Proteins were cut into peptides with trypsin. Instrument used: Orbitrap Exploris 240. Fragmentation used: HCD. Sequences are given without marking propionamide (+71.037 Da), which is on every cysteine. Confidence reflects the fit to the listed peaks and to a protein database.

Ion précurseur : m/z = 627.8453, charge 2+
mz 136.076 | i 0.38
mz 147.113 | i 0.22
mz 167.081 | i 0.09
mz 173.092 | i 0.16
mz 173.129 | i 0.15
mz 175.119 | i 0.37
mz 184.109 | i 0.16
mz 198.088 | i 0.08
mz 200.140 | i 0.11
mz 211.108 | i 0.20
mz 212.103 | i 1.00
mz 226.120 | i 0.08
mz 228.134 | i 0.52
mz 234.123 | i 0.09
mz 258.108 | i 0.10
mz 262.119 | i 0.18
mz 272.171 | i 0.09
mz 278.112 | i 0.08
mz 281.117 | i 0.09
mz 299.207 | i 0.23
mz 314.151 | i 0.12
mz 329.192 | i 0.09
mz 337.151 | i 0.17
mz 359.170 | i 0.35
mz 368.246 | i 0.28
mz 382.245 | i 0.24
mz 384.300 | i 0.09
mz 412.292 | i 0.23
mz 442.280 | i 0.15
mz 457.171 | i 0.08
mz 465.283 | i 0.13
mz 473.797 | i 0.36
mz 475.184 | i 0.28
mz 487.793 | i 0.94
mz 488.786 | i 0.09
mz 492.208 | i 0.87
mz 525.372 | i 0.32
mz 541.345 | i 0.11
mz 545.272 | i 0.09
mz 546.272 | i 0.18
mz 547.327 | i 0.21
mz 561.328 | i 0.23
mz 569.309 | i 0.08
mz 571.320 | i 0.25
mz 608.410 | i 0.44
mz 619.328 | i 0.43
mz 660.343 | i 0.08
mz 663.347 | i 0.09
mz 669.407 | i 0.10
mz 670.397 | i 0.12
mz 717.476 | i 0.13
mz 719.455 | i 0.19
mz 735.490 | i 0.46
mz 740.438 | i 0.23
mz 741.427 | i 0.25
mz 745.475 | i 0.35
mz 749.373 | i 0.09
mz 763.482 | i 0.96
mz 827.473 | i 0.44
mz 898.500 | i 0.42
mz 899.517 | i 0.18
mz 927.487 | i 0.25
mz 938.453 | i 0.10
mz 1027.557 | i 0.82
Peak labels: y2 173.092; y3 329.192; y4 442.280; y5 541.345; y6 669.407; y7 740.438; y8 827.473; y9 898.500; y10 1027.557; b2 228.134; y11-H2O++ 569.309; b2-NH3 211.108; a2 200.140; precursor-NH3++ 619.328
Proposed sequence: VQEASAQVLRPG (99%)
Mods: none; Elemental formula: C53H91N17O18; Matched intensity: 24%; Termini: one end was not made by the enzyme